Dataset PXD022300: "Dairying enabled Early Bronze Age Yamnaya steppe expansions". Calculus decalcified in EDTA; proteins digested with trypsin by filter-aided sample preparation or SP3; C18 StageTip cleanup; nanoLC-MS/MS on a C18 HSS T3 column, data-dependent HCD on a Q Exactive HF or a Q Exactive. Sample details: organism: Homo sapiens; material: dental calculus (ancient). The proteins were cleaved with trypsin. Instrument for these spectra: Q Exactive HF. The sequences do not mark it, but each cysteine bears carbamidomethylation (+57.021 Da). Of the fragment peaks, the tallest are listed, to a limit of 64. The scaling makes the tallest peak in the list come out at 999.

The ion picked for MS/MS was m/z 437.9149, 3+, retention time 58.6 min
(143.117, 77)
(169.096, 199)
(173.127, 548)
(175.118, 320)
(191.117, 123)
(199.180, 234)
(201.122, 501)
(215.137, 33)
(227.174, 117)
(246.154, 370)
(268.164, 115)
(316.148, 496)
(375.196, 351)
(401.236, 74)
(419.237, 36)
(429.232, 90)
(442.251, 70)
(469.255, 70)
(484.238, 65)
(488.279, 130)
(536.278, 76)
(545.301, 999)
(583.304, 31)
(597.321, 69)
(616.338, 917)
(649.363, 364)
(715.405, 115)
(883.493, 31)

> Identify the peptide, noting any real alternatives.
SLDIPAVAGIEAR, 99%

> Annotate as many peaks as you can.
175.118 y1, 246.154 y2, 375.196 y3, 488.279 y4, 545.301 y5, 616.338 y6, 715.405 y7, 883.493 y9, 442.251 y9++, 201.122 b2, 316.148 b3, 429.232 b4, 597.321 b6, 173.127 a2, 401.236 a4, 169.096 internal PA, 268.164 internal PAV

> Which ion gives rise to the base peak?
The m/z 545.301 peak is y5, meaning the last 5 residues (GIEAR), charge 1+.

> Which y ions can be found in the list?
y1, y2, y3, y4, y5, y6, y7 and y9.